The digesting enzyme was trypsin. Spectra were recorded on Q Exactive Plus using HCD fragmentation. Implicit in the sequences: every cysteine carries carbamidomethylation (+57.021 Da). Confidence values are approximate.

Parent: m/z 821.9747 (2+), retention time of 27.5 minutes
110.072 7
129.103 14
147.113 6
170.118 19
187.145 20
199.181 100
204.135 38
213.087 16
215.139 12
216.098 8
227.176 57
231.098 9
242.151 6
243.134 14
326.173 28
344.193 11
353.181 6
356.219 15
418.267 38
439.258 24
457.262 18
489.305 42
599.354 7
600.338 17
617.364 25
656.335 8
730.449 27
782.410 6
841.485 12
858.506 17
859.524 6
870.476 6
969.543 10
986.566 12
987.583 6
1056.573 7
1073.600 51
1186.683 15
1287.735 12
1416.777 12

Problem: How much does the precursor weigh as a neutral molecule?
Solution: The m/z less the proton mass (1.00728), all multiplied by 2, is 1641.935 Da.

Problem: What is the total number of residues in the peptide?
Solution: 14 residues long.

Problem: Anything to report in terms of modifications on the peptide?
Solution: Yes, the peptide bears hydroxyisobutyrylation on K12.

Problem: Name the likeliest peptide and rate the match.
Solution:
- IIETLSQQLQAK[hydroxyisobutyryl]GK | 90%

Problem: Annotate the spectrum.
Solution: {"y1-H2O": 129.103, "y1": 147.113, "internal TL-CO": 187.145, "a2": 199.181, "y2": 204.135, "internal ET-H2O": 213.087, "internal TL": 215.139, "internal SQ": 216.098, "b2": 227.176, "internal ET": 231.098, "internal QL": 242.151, "internal IE": 243.134, "b3": 356.219, "y3": 418.267, "b4-H2O": 439.258, "b4": 457.262, "y4": 489.305, "y5-NH3": 600.338, "y5": 617.364, "y6": 730.449, "y7-NH3": 841.485, "y7": 858.506, "y8-NH3": 969.543, "y8": 986.566, "y9-NH3": 1056.573, "y9": 1073.600, "y10": 1186.683, "y11": 1287.735, "y12": 1416.777}

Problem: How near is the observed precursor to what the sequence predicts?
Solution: The error is +2.9 ppm, given a calculated m/z of 821.9723.

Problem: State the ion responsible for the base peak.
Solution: mz=199.181; ion=a2; description=the first 2 residues (II), charge 1+, minus CO